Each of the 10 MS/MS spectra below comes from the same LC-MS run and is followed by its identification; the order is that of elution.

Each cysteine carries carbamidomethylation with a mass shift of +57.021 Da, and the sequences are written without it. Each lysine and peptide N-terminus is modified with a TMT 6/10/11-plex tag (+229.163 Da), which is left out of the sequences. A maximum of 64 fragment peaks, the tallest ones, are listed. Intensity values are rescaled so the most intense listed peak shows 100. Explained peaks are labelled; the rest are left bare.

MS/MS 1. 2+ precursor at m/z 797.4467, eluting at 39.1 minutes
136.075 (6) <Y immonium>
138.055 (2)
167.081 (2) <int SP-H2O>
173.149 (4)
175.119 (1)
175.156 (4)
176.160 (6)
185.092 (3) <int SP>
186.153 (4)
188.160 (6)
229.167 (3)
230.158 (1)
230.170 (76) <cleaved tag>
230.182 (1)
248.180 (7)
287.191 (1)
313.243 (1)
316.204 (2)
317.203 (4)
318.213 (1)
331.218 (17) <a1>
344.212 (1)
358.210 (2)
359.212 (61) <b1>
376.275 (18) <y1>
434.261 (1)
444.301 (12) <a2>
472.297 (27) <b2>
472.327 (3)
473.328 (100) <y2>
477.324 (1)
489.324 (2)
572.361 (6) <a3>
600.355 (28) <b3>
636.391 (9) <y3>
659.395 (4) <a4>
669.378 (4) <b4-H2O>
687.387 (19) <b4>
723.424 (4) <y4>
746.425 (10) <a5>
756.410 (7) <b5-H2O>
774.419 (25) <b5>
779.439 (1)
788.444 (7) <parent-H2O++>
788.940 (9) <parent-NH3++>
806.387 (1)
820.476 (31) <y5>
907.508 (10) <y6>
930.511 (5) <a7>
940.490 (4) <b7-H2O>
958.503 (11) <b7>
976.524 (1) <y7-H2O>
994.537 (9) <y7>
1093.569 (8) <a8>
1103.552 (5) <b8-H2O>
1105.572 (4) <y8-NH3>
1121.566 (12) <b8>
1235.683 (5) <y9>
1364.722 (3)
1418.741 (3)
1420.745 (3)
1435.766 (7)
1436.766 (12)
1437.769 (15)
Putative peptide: EIQSSPSYPK [99%]
Species: Oreochromis niloticus
Specificity: one end was not made by the enzyme

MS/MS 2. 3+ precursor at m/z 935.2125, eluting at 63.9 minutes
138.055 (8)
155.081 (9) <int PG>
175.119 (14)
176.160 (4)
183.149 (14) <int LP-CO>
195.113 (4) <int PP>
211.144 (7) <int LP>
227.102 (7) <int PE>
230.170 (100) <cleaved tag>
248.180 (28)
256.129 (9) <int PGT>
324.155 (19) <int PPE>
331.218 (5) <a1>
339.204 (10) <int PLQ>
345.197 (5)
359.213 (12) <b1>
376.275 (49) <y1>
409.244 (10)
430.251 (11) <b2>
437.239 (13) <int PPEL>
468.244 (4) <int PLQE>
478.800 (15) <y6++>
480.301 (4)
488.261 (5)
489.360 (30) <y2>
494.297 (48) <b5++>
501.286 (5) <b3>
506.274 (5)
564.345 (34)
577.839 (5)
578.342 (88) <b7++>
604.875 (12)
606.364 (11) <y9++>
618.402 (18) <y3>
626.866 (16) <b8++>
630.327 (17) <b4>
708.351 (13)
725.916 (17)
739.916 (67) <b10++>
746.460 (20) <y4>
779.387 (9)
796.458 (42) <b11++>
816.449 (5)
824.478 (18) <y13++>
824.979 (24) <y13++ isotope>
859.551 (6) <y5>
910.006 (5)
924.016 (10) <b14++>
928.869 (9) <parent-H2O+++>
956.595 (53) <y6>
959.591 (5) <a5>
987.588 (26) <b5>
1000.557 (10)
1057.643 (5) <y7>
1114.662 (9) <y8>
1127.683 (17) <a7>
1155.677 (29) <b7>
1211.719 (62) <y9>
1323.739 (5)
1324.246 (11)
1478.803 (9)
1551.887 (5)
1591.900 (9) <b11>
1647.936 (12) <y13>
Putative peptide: EAAEKPAPPELPGTPLQELK as its M+1 isotope [99%]

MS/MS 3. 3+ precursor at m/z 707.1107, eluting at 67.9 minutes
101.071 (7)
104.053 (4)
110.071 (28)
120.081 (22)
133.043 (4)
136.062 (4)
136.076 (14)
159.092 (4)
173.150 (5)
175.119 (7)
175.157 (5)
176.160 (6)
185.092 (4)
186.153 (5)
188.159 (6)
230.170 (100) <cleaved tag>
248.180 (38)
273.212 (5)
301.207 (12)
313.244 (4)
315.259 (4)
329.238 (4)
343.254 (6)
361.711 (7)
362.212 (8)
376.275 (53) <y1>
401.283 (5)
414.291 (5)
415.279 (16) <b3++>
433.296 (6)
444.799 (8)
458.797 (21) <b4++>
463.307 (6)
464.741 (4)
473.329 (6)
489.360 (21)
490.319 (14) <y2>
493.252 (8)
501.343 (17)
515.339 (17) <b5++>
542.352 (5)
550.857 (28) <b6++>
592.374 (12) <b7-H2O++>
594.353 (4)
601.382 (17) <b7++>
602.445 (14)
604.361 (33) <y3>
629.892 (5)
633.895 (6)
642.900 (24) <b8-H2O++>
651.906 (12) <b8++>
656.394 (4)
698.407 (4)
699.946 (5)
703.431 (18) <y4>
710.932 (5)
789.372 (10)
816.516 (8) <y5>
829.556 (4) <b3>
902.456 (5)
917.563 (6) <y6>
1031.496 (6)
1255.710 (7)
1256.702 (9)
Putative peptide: KLESIATTLVNNK as its M+1 isotope [99%]
Species: Oreochromis niloticus

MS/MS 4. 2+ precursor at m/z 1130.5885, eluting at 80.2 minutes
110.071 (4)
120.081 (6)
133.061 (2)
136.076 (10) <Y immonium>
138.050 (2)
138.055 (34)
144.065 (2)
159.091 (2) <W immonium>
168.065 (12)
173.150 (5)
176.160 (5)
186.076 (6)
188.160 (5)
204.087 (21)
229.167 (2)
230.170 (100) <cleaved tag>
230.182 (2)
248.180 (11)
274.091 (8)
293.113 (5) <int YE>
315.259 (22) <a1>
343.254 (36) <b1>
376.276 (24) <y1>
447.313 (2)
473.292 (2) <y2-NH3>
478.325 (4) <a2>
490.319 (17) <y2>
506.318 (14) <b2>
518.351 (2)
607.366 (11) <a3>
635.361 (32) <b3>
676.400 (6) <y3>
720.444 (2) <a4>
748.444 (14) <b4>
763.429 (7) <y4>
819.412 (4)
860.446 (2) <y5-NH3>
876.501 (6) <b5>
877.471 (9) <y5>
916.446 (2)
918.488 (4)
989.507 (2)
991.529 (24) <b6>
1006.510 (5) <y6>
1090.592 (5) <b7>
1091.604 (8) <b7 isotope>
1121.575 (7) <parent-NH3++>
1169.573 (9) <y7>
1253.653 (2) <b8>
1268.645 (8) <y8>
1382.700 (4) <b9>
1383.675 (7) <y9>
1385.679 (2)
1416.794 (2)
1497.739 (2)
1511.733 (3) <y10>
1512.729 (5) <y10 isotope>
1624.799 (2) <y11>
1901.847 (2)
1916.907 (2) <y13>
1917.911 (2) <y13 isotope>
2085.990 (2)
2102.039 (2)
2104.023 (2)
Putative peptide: IYEIQDVYENSWNK as its M+1 isotope [99%]
Species: Oreochromis niloticus

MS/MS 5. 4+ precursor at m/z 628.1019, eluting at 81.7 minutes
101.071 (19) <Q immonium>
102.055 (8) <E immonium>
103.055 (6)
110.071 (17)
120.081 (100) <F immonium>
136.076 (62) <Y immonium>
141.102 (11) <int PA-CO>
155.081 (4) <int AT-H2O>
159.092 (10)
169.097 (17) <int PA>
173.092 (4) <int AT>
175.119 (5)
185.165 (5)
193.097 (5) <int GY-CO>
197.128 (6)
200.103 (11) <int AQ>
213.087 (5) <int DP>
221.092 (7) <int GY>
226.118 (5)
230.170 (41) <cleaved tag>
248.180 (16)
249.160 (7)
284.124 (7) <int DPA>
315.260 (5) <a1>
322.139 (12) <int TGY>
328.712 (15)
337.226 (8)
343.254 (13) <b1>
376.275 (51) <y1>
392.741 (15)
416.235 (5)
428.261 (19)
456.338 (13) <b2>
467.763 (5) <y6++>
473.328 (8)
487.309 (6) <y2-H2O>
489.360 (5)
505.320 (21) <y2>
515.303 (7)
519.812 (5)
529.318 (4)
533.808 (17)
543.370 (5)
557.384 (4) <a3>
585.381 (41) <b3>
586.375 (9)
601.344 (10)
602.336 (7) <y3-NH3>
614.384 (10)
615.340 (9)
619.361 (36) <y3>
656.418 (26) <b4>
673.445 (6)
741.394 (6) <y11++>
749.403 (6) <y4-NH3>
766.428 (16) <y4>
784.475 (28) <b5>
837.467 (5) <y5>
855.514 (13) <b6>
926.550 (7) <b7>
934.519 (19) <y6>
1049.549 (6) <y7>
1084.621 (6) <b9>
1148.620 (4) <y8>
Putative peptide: LLEAQAATGYIVDPAFNEK as its M+1 isotope [99%]
Species: Oreochromis niloticus

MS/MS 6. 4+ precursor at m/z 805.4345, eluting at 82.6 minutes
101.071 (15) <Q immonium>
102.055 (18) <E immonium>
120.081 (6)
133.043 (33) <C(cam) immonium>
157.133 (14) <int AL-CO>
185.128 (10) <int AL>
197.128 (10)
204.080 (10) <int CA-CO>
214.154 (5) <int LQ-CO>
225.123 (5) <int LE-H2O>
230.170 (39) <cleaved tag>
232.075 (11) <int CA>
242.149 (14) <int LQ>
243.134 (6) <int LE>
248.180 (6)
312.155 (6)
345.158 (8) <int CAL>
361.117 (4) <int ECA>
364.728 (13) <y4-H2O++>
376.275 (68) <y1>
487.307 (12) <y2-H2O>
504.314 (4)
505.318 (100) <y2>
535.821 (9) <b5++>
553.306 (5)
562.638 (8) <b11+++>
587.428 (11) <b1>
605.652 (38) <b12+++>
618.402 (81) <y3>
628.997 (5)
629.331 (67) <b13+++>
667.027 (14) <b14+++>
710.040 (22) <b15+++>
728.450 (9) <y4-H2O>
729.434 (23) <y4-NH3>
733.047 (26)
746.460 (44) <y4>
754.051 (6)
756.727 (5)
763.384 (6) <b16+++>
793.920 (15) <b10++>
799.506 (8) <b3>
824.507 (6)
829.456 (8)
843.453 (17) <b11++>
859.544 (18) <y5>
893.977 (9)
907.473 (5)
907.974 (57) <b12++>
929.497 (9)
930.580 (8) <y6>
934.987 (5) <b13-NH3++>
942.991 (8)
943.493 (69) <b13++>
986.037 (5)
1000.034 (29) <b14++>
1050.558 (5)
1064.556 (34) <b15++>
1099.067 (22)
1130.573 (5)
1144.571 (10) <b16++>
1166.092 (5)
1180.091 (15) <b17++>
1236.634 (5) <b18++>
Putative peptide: KPDRDEWGSGVEALECALQLEK as its M+1 isotope [99%]
Species: Oreochromis niloticus

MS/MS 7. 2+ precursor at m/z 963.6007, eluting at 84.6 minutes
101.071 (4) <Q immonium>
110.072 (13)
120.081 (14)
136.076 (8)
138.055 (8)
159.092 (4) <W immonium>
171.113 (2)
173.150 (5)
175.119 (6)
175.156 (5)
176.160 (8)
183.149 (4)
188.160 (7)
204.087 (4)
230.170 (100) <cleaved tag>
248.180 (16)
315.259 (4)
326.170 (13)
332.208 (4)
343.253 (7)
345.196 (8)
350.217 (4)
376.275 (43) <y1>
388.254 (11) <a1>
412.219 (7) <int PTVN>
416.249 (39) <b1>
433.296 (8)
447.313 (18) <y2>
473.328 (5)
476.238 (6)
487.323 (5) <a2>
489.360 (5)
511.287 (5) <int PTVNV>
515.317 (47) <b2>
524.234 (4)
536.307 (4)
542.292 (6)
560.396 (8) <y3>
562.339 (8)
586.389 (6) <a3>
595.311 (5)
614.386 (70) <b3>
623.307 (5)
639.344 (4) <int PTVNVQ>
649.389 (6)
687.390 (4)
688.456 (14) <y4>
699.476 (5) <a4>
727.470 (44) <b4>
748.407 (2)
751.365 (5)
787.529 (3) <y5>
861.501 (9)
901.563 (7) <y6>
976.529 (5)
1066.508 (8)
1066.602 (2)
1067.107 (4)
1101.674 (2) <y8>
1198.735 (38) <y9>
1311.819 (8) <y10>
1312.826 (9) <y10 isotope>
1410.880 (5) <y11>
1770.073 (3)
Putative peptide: WVVIPTVNVQLAK as its M+1 isotope [99%]
Species: Oreochromis niloticus

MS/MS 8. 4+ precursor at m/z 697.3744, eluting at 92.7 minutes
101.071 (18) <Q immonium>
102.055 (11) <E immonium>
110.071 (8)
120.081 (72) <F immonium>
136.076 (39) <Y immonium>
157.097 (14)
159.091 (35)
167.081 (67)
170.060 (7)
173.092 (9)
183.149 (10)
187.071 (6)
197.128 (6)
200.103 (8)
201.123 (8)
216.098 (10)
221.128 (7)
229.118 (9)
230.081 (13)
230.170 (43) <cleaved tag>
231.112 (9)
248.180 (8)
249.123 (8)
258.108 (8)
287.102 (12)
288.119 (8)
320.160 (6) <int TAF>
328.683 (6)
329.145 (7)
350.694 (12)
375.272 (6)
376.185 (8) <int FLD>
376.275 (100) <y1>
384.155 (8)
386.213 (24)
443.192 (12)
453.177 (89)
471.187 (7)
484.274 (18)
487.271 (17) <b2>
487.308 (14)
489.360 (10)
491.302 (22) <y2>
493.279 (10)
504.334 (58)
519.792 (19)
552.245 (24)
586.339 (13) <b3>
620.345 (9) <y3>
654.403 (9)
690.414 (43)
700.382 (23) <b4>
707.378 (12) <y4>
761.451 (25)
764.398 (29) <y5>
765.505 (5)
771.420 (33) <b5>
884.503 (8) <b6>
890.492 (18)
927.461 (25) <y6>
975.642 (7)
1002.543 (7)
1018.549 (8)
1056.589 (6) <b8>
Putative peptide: EQVNALTAFLDLSQVYGSEDK as its M+1 isotope [98%]
Species: Oreochromis niloticus

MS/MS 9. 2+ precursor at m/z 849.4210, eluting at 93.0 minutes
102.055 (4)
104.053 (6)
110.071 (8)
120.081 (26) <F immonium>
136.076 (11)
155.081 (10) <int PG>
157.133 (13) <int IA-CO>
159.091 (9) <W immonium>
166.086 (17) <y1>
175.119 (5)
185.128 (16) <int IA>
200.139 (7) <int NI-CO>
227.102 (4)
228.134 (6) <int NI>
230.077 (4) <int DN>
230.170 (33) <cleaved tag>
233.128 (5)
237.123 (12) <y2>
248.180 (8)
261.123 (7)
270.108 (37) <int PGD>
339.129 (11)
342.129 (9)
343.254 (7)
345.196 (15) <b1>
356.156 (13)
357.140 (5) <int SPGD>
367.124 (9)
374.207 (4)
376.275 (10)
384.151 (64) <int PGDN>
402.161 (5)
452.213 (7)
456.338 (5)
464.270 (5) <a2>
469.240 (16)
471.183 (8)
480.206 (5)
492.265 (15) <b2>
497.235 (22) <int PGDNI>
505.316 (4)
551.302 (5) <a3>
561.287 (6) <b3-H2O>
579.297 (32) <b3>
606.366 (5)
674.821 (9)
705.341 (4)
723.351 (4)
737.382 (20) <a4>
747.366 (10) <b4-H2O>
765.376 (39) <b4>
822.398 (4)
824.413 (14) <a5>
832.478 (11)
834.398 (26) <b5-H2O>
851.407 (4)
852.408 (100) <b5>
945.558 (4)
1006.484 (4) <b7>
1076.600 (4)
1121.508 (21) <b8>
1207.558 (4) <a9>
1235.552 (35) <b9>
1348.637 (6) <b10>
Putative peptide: DFSWSPGDNIIAF [99%]
Species: Oreochromis niloticus
Specificity: one end was not made by the enzyme

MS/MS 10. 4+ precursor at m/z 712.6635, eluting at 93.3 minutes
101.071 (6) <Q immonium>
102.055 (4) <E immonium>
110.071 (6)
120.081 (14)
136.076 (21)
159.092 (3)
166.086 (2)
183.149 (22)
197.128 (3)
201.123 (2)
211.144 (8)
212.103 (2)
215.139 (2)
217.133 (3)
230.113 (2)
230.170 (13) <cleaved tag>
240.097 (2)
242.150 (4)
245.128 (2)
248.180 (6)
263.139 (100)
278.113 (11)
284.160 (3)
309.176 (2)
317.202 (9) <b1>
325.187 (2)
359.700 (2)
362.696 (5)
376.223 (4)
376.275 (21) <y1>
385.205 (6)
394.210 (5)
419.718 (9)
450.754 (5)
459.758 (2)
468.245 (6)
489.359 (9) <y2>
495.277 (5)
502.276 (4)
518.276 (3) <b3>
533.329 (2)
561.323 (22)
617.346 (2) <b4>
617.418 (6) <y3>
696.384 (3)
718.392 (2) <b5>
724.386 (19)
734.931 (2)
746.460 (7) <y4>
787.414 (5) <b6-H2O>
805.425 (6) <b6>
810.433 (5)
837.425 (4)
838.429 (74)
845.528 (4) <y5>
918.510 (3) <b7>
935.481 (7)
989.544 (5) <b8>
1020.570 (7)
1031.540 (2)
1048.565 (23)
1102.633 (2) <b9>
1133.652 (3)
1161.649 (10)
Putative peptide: SNSVTSLALQISTLTQQVEQLK as its M+1 isotope [98%]
Species: Oreochromis niloticus

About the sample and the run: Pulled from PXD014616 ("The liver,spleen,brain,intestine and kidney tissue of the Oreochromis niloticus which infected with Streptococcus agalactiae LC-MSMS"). Sample origin: Oreochromis niloticus niloticus. Sample conditions: fraction: 10. Digestion enzyme: trypsin. Recorded with HCD fragmentation (instrument: Q Exactive).